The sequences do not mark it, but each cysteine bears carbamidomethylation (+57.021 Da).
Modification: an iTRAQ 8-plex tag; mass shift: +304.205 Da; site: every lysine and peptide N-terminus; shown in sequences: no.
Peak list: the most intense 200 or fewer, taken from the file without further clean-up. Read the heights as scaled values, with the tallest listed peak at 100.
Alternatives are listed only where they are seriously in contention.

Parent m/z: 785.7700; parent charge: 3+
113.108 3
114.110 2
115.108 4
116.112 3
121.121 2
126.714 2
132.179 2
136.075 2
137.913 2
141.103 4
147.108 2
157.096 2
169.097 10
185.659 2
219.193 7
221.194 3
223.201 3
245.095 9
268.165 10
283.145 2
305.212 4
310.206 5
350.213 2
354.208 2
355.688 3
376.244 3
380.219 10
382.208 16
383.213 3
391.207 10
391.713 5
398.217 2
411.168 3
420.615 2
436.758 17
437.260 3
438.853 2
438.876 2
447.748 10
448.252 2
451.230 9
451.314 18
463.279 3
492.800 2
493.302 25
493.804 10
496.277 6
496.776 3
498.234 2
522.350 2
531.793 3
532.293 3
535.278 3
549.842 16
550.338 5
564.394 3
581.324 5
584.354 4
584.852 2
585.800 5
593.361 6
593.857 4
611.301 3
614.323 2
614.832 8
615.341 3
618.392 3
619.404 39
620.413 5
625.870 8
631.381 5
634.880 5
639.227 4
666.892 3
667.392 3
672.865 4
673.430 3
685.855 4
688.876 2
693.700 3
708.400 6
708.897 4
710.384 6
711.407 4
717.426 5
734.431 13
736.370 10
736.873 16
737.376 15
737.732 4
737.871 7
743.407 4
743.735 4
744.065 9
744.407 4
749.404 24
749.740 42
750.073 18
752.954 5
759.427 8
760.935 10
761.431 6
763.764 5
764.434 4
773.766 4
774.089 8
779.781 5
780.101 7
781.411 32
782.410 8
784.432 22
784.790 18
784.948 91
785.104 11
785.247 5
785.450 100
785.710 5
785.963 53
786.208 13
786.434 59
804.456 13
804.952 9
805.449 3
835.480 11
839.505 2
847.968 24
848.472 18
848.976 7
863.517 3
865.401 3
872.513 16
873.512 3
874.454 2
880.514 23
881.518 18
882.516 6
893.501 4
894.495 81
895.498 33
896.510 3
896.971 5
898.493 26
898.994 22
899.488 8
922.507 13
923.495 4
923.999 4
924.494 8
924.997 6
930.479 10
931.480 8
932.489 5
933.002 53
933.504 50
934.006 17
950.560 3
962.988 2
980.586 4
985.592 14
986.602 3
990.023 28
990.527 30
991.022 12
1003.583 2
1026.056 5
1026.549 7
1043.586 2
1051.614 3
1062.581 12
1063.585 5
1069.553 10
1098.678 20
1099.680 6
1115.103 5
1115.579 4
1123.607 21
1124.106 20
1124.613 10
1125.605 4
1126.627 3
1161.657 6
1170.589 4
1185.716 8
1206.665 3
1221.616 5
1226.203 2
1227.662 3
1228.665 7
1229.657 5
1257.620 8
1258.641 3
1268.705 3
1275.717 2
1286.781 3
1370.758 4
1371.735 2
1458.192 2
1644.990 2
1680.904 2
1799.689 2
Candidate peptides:
1) ASPQAILLSTM[+15.9949]STDPAK 0.99
PTMs: oxidation on M11 | Monoisotopic mass: 2354.2977 Da | Matched intensity: 16% | Backbone bonds with an ion: 15 of 16 | Taxon: Phaeodactylum tricornutum | Residues the ladder does not order: Q4-A5
Annotated peaks: 451.314: y1, 522.350: y2, 619.404: y3, 310.206: y3^2, 734.431: y4, 835.480: y5, 922.507: y6, 1069.553: y7, 535.278: y7^2, 1170.589: y8, 585.800: y8^2, 1257.620: y9, 685.855: y10^2, 898.493: y14^2, 376.244: b1, 463.279: b2, 759.427: b5, 872.513: b6, 985.592: b7, 1098.678: b8, 1185.716: b9, 764.434: prec-CH4SO^3, 780.101: prec-NH3^3, 305.212: cleaved tag, 113.108: reporter, 114.110: reporter, 115.108: reporter, 116.112: reporter, 121.121: reporter, 620.413: y3 13C, 873.512: b6 13C, 898.994: y14^2 13C, 899.488: y14^2 13C2, 986.602: b7 13C, 1099.680: b8 13C

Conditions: The sample material stems from Phaeodactylum tricornutum. Conditions of this sample: material: cells. Peptides were produced with trypsin as the protease. What were the spectra measured on? LTQ Orbitrap Velos.